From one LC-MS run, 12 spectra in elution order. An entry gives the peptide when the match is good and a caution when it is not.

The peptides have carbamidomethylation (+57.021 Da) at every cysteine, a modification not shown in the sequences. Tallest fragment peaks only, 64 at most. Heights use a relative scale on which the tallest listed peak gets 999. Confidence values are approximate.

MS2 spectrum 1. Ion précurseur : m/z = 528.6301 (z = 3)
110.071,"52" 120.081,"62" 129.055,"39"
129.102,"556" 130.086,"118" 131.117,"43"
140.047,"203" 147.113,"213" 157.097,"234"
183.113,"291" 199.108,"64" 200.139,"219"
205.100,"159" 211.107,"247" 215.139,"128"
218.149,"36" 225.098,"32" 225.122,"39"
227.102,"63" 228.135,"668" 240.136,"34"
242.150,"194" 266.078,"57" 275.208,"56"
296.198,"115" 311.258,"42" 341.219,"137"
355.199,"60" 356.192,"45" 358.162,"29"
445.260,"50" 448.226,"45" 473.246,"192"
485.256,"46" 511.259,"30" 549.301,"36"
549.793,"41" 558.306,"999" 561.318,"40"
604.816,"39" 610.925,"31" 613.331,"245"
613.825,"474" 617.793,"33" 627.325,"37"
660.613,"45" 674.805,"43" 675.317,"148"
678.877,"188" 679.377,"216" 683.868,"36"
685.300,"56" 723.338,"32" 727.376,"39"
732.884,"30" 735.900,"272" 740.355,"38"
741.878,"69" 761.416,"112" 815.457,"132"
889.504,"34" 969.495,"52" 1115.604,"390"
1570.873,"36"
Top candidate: LNIQPEKQEQTKK (favoured, 75%)
Peak assignments: 129.10 = y1-H2O, 130.09 = y1-NH3, 147.11 = y1, 199.11 = int PE-CO, 200.14 = a2, 211.11 = b2-NH3, 227.10 = int PE, 228.14 = b2, 242.15 = int IQ, 275.21 = y2, 341.22 = b3, 355.20 = int PEK, 356.19 = int NIQ, 445.26 = y7++, 549.30 = b5-NH3, 549.79 = y9-NH3++, 558.31 = y9++, 604.82 = b10++, 613.33 = y10-H2O++, 613.83 = y10-NH3++, 678.88 = y11++, 679.38 = y11++ M+1, 735.90 = y12++, 740.36 = int PEKQEQ, 761.42 = y6, 889.50 = y7, 1115.60 = y9

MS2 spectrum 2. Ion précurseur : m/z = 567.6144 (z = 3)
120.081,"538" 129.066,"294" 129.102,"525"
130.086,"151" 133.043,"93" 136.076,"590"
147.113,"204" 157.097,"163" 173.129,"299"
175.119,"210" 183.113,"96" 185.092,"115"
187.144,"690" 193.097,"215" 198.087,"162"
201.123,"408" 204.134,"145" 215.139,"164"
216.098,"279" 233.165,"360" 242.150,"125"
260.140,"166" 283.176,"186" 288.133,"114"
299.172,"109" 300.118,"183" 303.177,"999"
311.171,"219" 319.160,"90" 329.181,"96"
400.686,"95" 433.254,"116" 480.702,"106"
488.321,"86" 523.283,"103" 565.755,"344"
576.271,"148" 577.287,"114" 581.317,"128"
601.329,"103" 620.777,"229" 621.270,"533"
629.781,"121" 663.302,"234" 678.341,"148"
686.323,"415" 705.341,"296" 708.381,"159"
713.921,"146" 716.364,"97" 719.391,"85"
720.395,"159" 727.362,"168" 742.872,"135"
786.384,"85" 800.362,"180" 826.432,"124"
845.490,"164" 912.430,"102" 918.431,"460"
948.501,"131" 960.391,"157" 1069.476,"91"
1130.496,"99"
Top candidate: GASLLQGLCHSGTDQR isolated at M+1 (secure, 99%)
Share of listed intensity explained: 39%
Bond coverage: 11 of 15
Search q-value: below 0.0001
From protein: Mitochondrial fission 1 protein (NEMVEDRAFT_v1g214369, A7SM21)
Residues: 50-65
Order not fixed by the main ion series: G1-A2, G7-L8, G12-D14
Peak assignments: 129.07 = b2, 133.04 = C(cam) immonium, 175.12 = y1, 198.09 = b3-H2O, 216.10 = b3, 299.17 = int LQG, 303.18 = y2, 311.17 = b4-H2O, 329.18 = b4, 400.69 = y7++, 480.70 = y8++, 565.76 = y10++, 576.27 = y5, 620.78 = y11-H2O++, 621.27 = y11-NH3++, 629.78 = y11++, 663.30 = y6, 686.32 = y12++, 742.87 = y13++, 786.38 = y14++, 800.36 = y7, 960.39 = y8, 1130.50 = y10

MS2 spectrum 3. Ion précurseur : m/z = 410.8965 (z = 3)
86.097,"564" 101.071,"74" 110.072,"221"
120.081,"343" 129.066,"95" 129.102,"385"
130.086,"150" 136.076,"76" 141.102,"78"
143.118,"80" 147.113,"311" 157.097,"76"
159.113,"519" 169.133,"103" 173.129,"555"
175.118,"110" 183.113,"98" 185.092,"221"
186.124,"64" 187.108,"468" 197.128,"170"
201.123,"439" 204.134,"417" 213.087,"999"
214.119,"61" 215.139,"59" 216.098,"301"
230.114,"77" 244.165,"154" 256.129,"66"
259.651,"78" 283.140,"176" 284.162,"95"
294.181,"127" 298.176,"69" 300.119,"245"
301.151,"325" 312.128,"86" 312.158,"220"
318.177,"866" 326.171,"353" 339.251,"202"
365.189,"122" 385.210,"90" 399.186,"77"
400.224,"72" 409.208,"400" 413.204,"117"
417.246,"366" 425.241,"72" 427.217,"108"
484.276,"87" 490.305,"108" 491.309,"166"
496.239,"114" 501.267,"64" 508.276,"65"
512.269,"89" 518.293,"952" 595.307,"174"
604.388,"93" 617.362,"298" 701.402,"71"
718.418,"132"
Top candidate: VSPDLTVTVNGK isolated at M+1 (secure, 99%)
Share of listed intensity explained: 70%
Bond coverage: 10 of 11
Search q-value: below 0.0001
From protein: Vitellogenin (NEMVEDRAFT_v1g205229, A7S177)
Residues: 1386-1397
Order not fixed by the main ion series: V1-S2
Peak assignments: 86.10 = L/I immonium, 129.10 = y1-H2O, 130.09 = y1-NH3, 147.11 = y1, 157.10 = int SP-CO, 159.11 = a2, 173.13 = int TV-CO, 183.11 = int TV-H2O, 185.09 = int SP, 186.12 = y2-H2O, 187.11 = b2, 197.13 = int LT-H2O, 201.12 = int TV, 204.13 = y2, 213.09 = int PD, 214.12 = int VN, 215.14 = int LT, 259.65 = y5++, 284.16 = b3, 300.12 = int SPD, 301.15 = y3-NH3, 318.18 = y3, 326.17 = int PDL, 399.19 = b4, 413.20 = int SPDL, 417.25 = y4, 427.22 = int PDLT, 484.28 = a5, 501.27 = y5-NH3, 512.27 = b5, 518.29 = y5, 595.31 = b6-H2O, 617.36 = y6

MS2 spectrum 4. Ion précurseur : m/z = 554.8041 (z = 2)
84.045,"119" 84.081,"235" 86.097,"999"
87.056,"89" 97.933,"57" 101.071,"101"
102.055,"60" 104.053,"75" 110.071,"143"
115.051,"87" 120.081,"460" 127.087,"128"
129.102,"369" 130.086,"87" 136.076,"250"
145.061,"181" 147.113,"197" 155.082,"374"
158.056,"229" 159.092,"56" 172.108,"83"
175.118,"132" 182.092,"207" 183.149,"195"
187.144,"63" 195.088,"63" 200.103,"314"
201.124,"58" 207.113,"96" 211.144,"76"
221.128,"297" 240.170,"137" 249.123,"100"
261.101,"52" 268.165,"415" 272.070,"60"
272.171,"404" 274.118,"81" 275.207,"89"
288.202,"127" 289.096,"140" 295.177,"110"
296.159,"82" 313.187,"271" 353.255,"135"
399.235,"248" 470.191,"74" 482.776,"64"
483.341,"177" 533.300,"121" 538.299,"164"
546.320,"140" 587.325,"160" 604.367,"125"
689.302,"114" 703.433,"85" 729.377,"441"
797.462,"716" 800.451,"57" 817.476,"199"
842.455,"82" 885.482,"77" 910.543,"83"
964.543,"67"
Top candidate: (carb)-TFNVDTIKK (favoured, 75%)
Peak assignments: 84.08 = K-NH3 immonium, 86.10 = L/I immonium, 87.06 = N immonium, 120.08 = F immonium, 129.10 = y1-H2O, 130.09 = y1-NH3, 145.06 = b1, 147.11 = y1, 274.12 = b2-H2O, 275.21 = y2, 482.78 = y8++, 604.37 = y5, 703.43 = y6, 800.45 = y7-NH3, 817.48 = y7, 964.54 = y8

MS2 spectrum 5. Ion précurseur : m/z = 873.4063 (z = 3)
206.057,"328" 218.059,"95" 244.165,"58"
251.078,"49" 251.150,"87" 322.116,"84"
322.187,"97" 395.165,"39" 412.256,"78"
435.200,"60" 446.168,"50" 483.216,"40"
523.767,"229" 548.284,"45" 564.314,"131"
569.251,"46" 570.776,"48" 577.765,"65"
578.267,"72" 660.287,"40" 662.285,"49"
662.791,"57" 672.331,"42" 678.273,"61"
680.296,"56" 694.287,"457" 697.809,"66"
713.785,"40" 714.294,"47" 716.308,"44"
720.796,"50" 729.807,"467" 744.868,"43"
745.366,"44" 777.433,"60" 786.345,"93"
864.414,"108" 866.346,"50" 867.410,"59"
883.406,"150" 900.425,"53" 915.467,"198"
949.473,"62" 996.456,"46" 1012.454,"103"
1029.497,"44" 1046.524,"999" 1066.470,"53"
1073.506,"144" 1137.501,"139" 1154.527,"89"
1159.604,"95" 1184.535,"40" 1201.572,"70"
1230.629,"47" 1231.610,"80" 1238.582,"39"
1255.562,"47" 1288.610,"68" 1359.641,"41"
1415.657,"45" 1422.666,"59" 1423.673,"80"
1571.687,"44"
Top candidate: MN(deam)PFDRGDTLTIDKEGYLCQSR isolated at M+1 (uncertain, 40%) or MNPFDRGDTLTIDKEGYLCQSR isolated at M+2 (outside chance, 20%)
The 1 Da shift has two readings: isotope or deamidation.
Peak assignments for the first candidate: 570.78 = y9++, 867.41 = precursor-NH3+++, 883.41 = y7, 1012.45 = y8, 1255.56 = y10

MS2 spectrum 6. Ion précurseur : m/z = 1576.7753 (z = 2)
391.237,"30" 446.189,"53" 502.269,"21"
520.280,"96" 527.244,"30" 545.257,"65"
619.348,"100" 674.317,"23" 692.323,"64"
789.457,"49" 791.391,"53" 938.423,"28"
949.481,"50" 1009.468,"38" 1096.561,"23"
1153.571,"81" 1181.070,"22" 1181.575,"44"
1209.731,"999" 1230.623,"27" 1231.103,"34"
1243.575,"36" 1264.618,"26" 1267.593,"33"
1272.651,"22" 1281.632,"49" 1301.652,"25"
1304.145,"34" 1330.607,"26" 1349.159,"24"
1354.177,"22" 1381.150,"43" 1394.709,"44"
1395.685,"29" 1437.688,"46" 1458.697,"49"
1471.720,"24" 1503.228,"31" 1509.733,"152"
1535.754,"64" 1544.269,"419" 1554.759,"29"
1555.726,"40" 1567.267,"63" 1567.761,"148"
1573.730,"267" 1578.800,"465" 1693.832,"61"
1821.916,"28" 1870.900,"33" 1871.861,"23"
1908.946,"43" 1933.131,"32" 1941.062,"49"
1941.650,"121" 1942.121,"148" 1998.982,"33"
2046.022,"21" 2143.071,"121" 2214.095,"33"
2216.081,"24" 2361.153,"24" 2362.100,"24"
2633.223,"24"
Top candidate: TSQEVFVM(ox)APHSKDPSIQGFCGIVEIMK isolated at M+1 (secure, 99%)
Share of listed intensity explained: 65%
Bond coverage: 22 of 27
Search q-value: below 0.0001
From protein: Vitellogenin (NEMVEDRAFT_v1g205229, A7S177)
Residues: 1014-1041
Order not fixed by the main ion series: T1-E4, P15-S16, G22-I23
Peak assignments: 391.24 = y3, 446.19 = b4, 502.27 = y4-H2O, 520.28 = y4, 527.24 = b5-H2O, 545.26 = b5, 619.35 = y5, 674.32 = b6-H2O, 692.32 = b6, 789.46 = y7, 791.39 = b7, 938.42 = b8, 949.48 = y8, 1009.47 = b9, 1096.56 = y9, 1153.57 = y10, 1181.07 = y21++, 1181.58 = y21++ M+1, 1230.62 = y22++, 1243.58 = b11, 1264.62 = y11-NH3, 1281.63 = y11, 1304.15 = y23++, 1330.61 = b12, 1381.15 = b25++, 1394.71 = y12, 1437.69 = b26++, 1458.70 = b13, 1503.23 = b27++, 1509.73 = b14-CH4SO, 1544.27 = precursor-CH4SO++, 1555.73 = b14-H2O, 1567.27 = precursor-H2O++, 1567.76 = precursor-NH3++, 1573.73 = b14, 1578.80 = y14, 1693.83 = y15, 1821.92 = y16, 1870.90 = b17, 1908.95 = y17, 1998.98 = b18, 2046.02 = y18, 2143.07 = y19, 2214.10 = y20, 2361.15 = y21

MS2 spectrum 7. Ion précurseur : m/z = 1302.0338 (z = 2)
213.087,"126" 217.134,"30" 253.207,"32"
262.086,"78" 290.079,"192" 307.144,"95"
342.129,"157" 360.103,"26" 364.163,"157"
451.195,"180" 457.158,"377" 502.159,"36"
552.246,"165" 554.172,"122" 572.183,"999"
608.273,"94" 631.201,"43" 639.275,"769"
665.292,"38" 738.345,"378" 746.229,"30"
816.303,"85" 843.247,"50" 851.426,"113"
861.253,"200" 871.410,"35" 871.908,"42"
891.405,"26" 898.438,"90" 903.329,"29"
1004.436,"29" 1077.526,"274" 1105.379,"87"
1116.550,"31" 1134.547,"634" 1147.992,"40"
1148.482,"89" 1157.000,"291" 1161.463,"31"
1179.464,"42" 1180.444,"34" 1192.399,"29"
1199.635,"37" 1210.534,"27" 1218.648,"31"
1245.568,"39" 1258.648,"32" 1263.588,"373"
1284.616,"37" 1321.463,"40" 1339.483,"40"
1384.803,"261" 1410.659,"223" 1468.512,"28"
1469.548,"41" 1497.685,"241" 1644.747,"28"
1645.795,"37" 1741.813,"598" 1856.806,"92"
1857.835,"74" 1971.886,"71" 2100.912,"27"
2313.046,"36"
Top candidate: CEPDEDDPFSFEGPEIVSTSGCK isolated at M+1 (secure, 99%)
Share of listed intensity explained: 87%
Bond coverage: 18 of 22
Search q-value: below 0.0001
Order not fixed by the main ion series: C1-E2, P3-D4, P14-E15, C22-K23
Peak assignments: 213.09 = int PD, 262.09 = a2, 290.08 = b2, 307.14 = y2, 342.13 = int EPD, 360.10 = int DED, 364.16 = y3, 451.20 = y4, 457.16 = int PDED, 502.16 = b4, 552.25 = y5, 572.18 = int PDEDD, 608.27 = int PFSFE, 631.20 = b5, 639.28 = y6, 665.29 = int PFSFEG, 738.35 = y7, 746.23 = b6, 843.25 = b7-H2O, 851.43 = y8, 861.25 = b7, 871.41 = y16++, 871.91 = y16++ M+1, 1077.53 = y10, 1105.38 = b9, 1116.55 = y11-H2O, 1134.55 = y11, 1147.99 = y21-H2O++, 1148.48 = y21-NH3++, 1157.00 = y21++, 1192.40 = b10, 1245.57 = y12-H2O, 1263.59 = y12, 1321.46 = b11-H2O, 1339.48 = b11, 1410.66 = y13, 1468.51 = b12, 1497.69 = y14, 1644.75 = y15, 1741.81 = y16, 1856.81 = y17, 1971.89 = y18, 2100.91 = y19

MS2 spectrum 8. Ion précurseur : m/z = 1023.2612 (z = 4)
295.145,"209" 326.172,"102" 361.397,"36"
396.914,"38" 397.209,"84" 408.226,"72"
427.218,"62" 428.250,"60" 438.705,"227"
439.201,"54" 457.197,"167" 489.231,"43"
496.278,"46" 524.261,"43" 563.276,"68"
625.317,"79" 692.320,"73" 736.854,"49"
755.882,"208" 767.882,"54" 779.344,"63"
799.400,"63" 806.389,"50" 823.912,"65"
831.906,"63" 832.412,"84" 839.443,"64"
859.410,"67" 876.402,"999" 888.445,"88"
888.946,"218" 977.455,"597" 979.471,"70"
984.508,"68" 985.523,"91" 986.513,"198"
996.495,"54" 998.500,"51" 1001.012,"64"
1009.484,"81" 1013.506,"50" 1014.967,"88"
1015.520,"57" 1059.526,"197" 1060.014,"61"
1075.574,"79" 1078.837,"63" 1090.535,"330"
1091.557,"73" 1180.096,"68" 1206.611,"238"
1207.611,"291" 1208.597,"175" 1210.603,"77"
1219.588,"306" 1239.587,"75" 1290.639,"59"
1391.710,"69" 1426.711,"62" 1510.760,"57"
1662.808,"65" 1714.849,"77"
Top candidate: FFIVDKPVEMPETELVNEGVTPVEAVEITPSESQNSK isolated at M+1 (probable, 85%)
Share of listed intensity explained: 64%
Bond coverage: 15 of 36
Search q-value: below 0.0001
From protein: MICOS complex subunit (NEMVEDRAFT_v1g210155, A7SCI9)
Residues: 209-245
Order not fixed by the main ion series: V4-E9, P11-E14, V16-E18, G19-T21, P22-V26, S33-K37
Peak assignments: 295.15 = b2, 326.17 = int PVE, 397.21 = int PVEA, 408.23 = b3, 427.22 = int TPVE, 438.71 = y8++, 489.23 = y9++, 496.28 = int PVEAV, 563.28 = y5, 625.32 = int PVEAVE, 692.32 = y6, 779.34 = y7, 831.91 = b14++, 832.41 = b14++ M+1, 876.40 = y8, 888.45 = b15++, 888.95 = b15++ M+1, 977.46 = y9, 1059.53 = b18++, 1075.57 = b9, 1090.54 = y10, 1206.61 = b10, 1207.61 = b10 M+1, 1219.59 = y11, 1426.71 = b26-H2O++, 1662.81 = b14, 1714.85 = y16

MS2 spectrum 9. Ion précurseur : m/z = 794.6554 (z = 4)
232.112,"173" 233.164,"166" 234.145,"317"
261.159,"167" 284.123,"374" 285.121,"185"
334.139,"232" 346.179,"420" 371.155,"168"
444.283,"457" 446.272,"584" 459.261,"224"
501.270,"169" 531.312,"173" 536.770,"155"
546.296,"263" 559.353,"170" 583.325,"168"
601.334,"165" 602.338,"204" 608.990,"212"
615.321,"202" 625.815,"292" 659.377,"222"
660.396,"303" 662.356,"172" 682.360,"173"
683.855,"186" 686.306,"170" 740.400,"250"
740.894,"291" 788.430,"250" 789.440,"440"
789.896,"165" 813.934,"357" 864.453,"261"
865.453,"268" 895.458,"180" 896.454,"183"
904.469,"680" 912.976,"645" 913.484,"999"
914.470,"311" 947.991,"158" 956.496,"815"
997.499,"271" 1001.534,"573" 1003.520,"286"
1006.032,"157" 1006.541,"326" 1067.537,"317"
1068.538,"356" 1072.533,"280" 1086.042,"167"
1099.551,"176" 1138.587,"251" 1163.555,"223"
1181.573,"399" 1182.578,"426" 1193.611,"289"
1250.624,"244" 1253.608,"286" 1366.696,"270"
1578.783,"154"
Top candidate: LVGEFLESQCVSPTFIIDHPEIMSPLSK isolated at M+2 (secure, 99%)
Share of listed intensity explained: 60%
Bond coverage: 19 of 27
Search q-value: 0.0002
From protein: Lysine--tRNA ligase (NEMVEDRAFT_v1g228574, A7RR97)
Residues: 423-450
Order not fixed by the main ion series: L1-F5, S8-Q9, E21-I22, P25-L26, S27-K28
Peak assignments: 233.16 = int FL-CO, 234.15 = y2, 261.16 = int FL, 334.14 = int GEF, 346.18 = int PTF, 444.28 = y4, 459.26 = int PTFI, 501.27 = y9++, 531.31 = y5, 546.30 = b5, 608.99 = y16+++, 659.38 = b6, 662.36 = y6, 683.86 = y12++, 740.40 = y13++, 788.43 = b7, 789.44 = b7 M+1, 789.90 = precursor-NH3++++, 813.93 = y14++, 864.45 = y15++, 904.47 = y8, 912.98 = y16++, 913.48 = y16++ M+1, 947.99 = y17-NH3++, 956.50 = y17++, 1001.53 = y9, 1003.52 = b9, 1006.03 = y18++, 1006.54 = y18++ M+1, 1086.04 = y19++, 1138.59 = y10, 1163.56 = b10, 1193.61 = y21++, 1253.61 = y11, 1366.70 = y12

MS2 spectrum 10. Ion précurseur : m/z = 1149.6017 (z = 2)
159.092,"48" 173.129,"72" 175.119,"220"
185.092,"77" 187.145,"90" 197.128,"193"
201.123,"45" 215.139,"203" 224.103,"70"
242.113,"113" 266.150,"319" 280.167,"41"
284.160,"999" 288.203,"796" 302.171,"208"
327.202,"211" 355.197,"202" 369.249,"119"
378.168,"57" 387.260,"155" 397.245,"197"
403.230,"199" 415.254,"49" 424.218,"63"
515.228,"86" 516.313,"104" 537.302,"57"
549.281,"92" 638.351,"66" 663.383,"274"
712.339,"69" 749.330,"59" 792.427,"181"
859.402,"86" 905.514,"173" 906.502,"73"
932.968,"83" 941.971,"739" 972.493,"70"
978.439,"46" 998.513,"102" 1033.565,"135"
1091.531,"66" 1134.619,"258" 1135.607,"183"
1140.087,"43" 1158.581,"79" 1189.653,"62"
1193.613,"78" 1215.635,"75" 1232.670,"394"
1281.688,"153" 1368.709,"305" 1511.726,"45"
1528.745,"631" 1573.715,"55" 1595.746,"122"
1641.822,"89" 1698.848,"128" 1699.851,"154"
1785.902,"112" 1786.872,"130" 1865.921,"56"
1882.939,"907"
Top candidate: ITSLPSGICSFTQLEFLDLR isolated at M+1 (secure, 99%)
Share of listed intensity explained: 76%
Bond coverage: 17 of 19
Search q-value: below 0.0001
From protein: Leucine-rich repeat-containing protein 40 (NEMVEDRAFT_v1g159727, A7RKB1)
Residues: 461-480
Order not fixed by the main ion series: I1-T2, P5-S6
Peak assignments: 173.13 = int SL-CO, 175.12 = y1, 185.09 = int PS, 187.15 = a2, 197.13 = b2-H2O, 201.12 = int SL, 215.14 = b2, 224.10 = int PSG-H2O, 242.11 = int PSG, 284.16 = b3-H2O, 288.20 = y2, 302.17 = b3, 355.20 = int LPSG, 387.26 = a4, 397.25 = b4-H2O, 403.23 = y3, 415.25 = b4, 515.23 = int PSGIC, 516.31 = y4, 638.35 = b7-H2O, 663.38 = y5, 792.43 = y6, 905.51 = y7, 932.97 = y16-H2O++, 941.97 = y16++, 998.51 = y17++, 1033.57 = y8, 1134.62 = y9, 1140.09 = precursor-H2O++, 1281.69 = y10, 1368.71 = y11, 1511.73 = y12-NH3, 1528.75 = y12, 1641.82 = y13, 1698.85 = y14, 1699.85 = y14 M+1, 1865.92 = y16-NH3, 1882.94 = y16

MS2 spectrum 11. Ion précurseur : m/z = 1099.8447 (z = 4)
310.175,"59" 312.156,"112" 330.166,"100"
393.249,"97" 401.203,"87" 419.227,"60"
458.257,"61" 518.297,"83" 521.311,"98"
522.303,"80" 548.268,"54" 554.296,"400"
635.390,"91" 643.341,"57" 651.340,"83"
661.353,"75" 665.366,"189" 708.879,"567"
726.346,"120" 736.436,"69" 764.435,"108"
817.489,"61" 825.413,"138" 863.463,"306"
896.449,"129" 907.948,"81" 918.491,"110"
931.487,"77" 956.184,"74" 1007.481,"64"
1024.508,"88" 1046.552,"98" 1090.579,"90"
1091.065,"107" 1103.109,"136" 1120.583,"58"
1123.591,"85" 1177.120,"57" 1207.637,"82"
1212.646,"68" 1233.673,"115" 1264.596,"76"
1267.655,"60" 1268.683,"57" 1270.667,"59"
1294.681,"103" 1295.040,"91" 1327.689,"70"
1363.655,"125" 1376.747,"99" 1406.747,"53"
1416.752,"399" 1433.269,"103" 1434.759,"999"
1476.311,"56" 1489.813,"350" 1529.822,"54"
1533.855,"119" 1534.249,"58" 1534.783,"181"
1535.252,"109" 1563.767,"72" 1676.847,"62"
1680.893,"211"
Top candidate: IDTLAFLGSILSQHSPQVFHPHVQVLLPPVVQAVGDPFYK isolated at M+2 (favoured, 70%) or IDTLAFLGSILSQHSPQVFHPHVQ(deam)VLLPPVVQAVGDPFYK isolated at M+1 (outside chance, 5%) or IDTLAFLGSILSQHSPQ(deam)VFHPHVQVLLPPVVQAVGDPFYK isolated at M+1 (outside chance, 5%)
The 1 Da shift has two readings: isotope or deamidation.
From protein: Cullin-associated NEDD8-dissociated protein 1 (NEMVEDRAFT_v1g128552, A7SR99)
Residues: 496-535
Peak assignments for the first candidate: 310.18 = y2, 312.16 = b3-H2O, 330.17 = b3, 393.25 = int PPVV, 401.20 = int DTLA, 554.30 = y4, 643.34 = b6-H2O, 661.35 = b6, 708.88 = y13++, 726.35 = y6, 825.41 = y7, 896.45 = y8, 918.49 = b9, 1007.48 = y9-NH3, 1024.51 = y9, 1416.75 = y13, 1433.27 = b26++, 1489.81 = b27++, 1529.82 = y14, 1680.89 = b16

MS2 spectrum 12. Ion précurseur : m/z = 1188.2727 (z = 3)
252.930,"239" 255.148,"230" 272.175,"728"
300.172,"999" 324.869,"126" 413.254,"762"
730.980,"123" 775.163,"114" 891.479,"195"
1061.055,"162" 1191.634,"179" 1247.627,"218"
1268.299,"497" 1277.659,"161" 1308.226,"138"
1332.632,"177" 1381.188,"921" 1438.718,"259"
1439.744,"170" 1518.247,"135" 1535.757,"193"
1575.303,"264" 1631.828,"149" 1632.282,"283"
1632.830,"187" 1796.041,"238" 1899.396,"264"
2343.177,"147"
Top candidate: WLLLCNPGLSDLICEKIEESWITNLSDLTK isolated at M+2 (favoured, 75%) or WLLLCN(deam)PGLSDLICEKIEESWITNLSDLTK isolated at M+1 (outside chance, 15%)
The 1 Da shift has two readings: isotope or deamidation.
From protein: Alpha-1,4 glucan phosphorylase (NEMVEDRAFT_v1g246875, A7SR65)
Residues: 478-507
Peak assignments for the first candidate: 272.18 = a2, 300.17 = b2, 413.25 = b3, 891.48 = y8, 1247.63 = y21++, 1277.66 = y11, 1381.19 = y24++, 1518.25 = y26++, 1535.76 = y13, 1631.83 = y14-NH3, 1632.83 = y14-NH3 M+1

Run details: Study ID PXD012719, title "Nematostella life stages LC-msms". The sample analysed here came from Nematostella vectensis. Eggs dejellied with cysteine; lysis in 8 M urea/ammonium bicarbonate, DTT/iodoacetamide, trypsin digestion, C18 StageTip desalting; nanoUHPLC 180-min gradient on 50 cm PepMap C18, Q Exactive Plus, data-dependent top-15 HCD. Cleaved with trypsin. These are HCD spectra.